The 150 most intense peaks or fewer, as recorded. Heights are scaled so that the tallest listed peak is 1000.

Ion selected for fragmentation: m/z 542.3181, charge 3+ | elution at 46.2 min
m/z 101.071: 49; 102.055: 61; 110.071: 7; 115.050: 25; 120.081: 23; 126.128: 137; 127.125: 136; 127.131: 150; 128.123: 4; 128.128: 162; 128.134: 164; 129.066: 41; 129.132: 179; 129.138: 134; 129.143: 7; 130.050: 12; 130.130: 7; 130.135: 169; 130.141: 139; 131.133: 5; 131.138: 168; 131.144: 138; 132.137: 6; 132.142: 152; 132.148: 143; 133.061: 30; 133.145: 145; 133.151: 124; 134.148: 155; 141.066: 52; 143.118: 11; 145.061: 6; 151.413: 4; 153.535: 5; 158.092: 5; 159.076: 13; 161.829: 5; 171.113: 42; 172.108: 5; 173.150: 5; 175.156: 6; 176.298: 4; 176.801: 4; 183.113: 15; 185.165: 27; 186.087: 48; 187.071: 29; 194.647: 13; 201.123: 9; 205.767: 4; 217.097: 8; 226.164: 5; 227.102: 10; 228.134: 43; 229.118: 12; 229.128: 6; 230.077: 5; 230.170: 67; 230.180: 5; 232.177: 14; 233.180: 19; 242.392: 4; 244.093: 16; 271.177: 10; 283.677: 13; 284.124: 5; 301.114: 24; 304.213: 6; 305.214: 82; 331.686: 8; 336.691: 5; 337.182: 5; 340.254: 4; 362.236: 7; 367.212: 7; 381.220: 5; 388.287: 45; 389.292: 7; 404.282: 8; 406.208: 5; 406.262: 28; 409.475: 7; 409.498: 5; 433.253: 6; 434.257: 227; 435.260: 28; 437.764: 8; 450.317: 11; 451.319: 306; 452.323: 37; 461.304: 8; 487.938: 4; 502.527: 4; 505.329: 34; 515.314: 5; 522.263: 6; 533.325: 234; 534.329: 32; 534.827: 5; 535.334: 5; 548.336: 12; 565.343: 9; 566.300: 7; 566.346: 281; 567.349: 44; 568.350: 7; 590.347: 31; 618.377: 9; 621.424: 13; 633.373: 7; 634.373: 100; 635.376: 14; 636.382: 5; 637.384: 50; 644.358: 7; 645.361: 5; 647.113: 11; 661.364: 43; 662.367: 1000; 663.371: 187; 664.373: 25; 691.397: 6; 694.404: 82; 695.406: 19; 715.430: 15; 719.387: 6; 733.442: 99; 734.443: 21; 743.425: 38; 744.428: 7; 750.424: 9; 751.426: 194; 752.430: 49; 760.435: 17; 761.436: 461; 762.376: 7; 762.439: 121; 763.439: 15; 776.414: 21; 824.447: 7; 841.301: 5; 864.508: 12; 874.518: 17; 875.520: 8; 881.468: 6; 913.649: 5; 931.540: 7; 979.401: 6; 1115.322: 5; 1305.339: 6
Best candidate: (tmtpro)-EVEVIGGADK(tmtpro) (almost certain)
Mods: a TMTpro tag on the N-terminus and a TMTpro tag on K10 | Precursor mass error: -0.3 ppm | Intensity explained: 89% | Species: Homo sapiens | Neutral mass: 1623.932 Da | Order taken from the database: none
Ions assigned: y1 451.319, y1^2+ 226.164, y2 566.346, y2^2+ 283.677, y3 637.384, y4 694.404, y5 751.426, y6 864.508, b1 434.257, b2 533.325, b3 662.367, b4 761.436, b5 874.518, b6 931.540, y2-H2O 548.336, y5-H2O^2+ 367.212, b2-H2O 515.314, b3-H2O 644.358, b4-H2O 743.425, a1 406.262, a2 505.329, a3 634.373, a4 733.442, internal-GA-CO 101.071, internal-GG 115.050, internal-GA 129.066, internal-IG-CO 143.118, internal-AD-CO 159.076, internal-IG 171.113, internal-GGA 186.087, internal-AD 187.071, internal-VE-CO 201.123, internal-IGG 228.134, internal-VE 229.118, internal-GAD 244.093, internal-GGAD 301.114, immonium E 102.055, whole tag 305.214, reporter 126.128, reporter 127.125, reporter 127.131, reporter 128.123, reporter 128.128, reporter 128.134, reporter 129.132, reporter 129.138, reporter 129.143, reporter 130.130, reporter 130.135, reporter 130.141, reporter 131.133, reporter 131.138, reporter 131.144, reporter 132.137, reporter 132.142, reporter 132.148, reporter 133.145, reporter 133.151, reporter 134.148, b1 iso1 435.260, y1 iso1 452.323, b2 iso1 534.329, b2 iso2 535.334, y2 iso1 567.349, y2 iso2 568.350, a3 iso1 635.376, a3 iso2 636.382, b3-H2O iso1 645.361, b3 iso1 663.371, b3 iso2 664.373, y4 iso1 695.406, a4 iso1 734.443, b4-H2O iso1 744.428, y5 iso1 752.430, b4 iso1 762.439, b4 iso2 763.439, b5 iso1 875.520

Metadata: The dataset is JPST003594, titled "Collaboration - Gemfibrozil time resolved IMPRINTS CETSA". Organism(s): Homo sapiens. The sample: strain: PC3; fraction: 5. The proteins underwent trypsin digestion. Spectra were recorded on Q Exactive using HCD fragmentation.